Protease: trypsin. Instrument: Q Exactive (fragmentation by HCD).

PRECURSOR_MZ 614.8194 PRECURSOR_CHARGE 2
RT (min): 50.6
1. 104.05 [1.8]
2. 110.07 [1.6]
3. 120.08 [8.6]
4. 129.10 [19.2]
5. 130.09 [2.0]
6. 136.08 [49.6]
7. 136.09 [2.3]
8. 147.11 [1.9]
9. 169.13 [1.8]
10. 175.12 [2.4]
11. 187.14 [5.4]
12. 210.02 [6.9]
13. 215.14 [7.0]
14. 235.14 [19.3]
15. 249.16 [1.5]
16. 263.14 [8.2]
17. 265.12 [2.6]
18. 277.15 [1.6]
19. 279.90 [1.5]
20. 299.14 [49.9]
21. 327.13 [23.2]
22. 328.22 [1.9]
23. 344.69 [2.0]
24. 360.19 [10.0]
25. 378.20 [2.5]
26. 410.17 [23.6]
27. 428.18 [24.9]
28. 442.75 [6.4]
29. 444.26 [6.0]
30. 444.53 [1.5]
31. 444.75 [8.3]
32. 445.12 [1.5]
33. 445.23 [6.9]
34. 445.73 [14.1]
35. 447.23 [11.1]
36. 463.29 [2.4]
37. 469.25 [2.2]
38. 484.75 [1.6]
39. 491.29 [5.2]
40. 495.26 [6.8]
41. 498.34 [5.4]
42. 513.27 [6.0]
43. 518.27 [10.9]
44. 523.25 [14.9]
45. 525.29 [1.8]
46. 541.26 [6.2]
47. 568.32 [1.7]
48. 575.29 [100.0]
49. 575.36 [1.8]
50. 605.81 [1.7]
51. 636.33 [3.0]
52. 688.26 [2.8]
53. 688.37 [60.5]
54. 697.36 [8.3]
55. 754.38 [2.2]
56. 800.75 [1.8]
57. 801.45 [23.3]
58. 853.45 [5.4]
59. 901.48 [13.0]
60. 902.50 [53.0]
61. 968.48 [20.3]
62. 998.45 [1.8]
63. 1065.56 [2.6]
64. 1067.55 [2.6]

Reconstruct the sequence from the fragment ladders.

The uncharged mass of the precursor at m/z 614.8194 (2+) is 1227.624 Da.

From the C-terminus, the y series, with water plus one proton (19.018) as its origin:
y1 175.12: +156.10 = R
y3 360.19: +185.07 = a gap that fits A + N, or G + Q (order open)
y4 447.23: +87.04 = S
y5 518.27: +71.04 = A
y6 575.29: +57.02 = G
y7 688.37: +113.08 = L/I
y8 801.45: +113.08 = L/I
y9 902.50: +101.05 = T
y10 1065.56: +163.06 = Y
What remains between the final y ion and the whole peptide (MH+)? 163.07 = Y

In the b series, reading runs from the N-terminus and begins at a proton (1.007):
b2 327.13: +326.12 = a gap consistent with Y + Y
b3 428.18: +101.05 = T
b4 541.26: +113.08 = L/I

What the steps support is YYTLLGAS(185.07 Da)R; they leave the rest open. Each L may be isoleucine.

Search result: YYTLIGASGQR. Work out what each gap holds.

185.07 = GQ (calculated 185.080)
The peptide's calculated mass is 1227.625 Da.

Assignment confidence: secure
Assigned peaks:
175.12  y1
360.19  y3
447.23  y4
518.27  y5
575.29  y6
688.37  y7
344.69  y7 2+
801.45  y8
902.50  y9
1065.56  y10
327.13  b2
428.18  b3
541.26  b4
442.75  y9-H2O 2+
410.17  b3-H2O
523.25  b4-H2O
636.33  b5-H2O
299.14  a2
513.27  a4
605.81  precursor-H2O 2+
187.14  internal TL-CO
215.14  internal TL
265.12  internal YT
328.22  internal TLI
378.20  internal YTL
491.29  internal YTLI
136.08  immonium Y